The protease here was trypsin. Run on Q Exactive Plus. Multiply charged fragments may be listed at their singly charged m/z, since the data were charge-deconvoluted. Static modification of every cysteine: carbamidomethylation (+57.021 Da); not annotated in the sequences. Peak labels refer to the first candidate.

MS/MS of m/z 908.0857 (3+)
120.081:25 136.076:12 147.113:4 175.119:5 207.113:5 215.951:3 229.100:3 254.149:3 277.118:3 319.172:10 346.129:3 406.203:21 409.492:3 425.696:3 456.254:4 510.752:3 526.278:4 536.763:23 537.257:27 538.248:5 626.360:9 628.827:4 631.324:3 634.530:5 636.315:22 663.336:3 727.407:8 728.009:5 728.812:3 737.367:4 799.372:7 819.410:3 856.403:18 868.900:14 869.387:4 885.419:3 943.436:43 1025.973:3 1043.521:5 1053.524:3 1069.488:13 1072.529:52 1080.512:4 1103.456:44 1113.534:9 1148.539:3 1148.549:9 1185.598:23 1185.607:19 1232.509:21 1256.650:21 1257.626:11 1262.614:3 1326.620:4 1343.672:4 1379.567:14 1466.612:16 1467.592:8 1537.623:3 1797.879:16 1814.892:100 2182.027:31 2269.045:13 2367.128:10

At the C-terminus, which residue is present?
The residue is arginine (R).

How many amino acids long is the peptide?
Residues: 25.

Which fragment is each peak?
120.08 -> immonium F; 136.08 -> immonium Y; 175.12 -> y1; 277.12 -> internal FE; 319.17 -> y3; 406.20 -> y4; 456.25 -> b4; 536.76 -> b10++; 626.36 -> b6; 628.83 -> b12++; 636.32 -> y6; 663.34 -> b13-H2O++; 727.41 -> b7; 737.37 -> b14-NH3++; 799.37 -> y7; 856.40 -> y8; 943.44 -> y9; 1072.53 -> b10; 1103.46 -> y10; 1185.61 -> b11; 1232.51 -> y11; 1256.65 -> b12; 1343.67 -> b13; 1379.57 -> y12; 1466.61 -> y13; 1537.62 -> y14

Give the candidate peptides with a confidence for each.
RGEIGLTSEEIASFECSGYVMSGSR
How sure: 99%
Alternatives: none

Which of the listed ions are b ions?
b4, b6, b7, b10, b11, b12 and b13.

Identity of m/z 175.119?
The ion y1 accounts for m/z 175.119: the last residue (R), charge 1+.